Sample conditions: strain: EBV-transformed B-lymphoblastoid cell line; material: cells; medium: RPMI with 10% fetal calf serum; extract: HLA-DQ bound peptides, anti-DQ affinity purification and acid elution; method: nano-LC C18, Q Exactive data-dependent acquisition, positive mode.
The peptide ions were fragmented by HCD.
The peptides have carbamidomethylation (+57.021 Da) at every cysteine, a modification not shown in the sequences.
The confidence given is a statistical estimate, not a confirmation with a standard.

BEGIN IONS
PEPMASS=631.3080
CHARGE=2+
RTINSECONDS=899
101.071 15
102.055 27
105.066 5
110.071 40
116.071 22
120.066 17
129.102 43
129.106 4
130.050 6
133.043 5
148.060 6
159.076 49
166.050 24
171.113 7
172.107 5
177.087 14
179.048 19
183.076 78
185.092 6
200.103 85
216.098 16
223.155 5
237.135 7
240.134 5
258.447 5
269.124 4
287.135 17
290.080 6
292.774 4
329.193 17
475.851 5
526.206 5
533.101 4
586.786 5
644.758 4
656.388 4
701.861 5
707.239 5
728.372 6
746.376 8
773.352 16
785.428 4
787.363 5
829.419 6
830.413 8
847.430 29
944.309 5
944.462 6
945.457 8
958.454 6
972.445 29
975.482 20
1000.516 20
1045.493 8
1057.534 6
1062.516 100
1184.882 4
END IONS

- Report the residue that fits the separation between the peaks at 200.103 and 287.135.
  It works out to 87.032, which fits serine (S) (residue mass 87.032).

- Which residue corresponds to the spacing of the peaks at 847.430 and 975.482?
  The difference is 128.052, which corresponds to glutamine (Q), residue mass 128.059.

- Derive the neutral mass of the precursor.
  Computed: 1260.601 Da. Method: (m/z − 1.00728) × 2.

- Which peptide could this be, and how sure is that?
  AQSQTDRANLGT
Probability: 0.99
Close rivals: none in contention

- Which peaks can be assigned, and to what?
  120.066: y1 +T, 177.087: y2 +G, 746.376: y7, 847.430: y8 +T, 975.482: y9 +Q, 1062.516: y10 +S, 200.103: b2 +AQ, 287.135: b3 +S, 787.363: b7, 972.445: b9 +AN, 102.055: y1-H2O, 159.076: y2-H2O, 728.372: y7-H2O, 829.419: y8-H2O, 830.413: y8-NH3, 958.454: y9-NH3, 1045.493: y10-NH3, 586.786: y11-H2O++, 183.076: b2-NH3, 269.124: b3-H2O, 172.107: a2, 171.113: internal LG, 216.098: internal QS, 101.071: Imm-Q

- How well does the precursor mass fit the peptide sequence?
  Taking 631.3102 as the calculated m/z, the error equals -3.5 ppm.

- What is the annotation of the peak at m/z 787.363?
  m/z 787.363 is b7: the first 7 residues (AQSQTDR), charge 1+.

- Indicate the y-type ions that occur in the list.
  y1, y2, y7, y8, y9 and y10.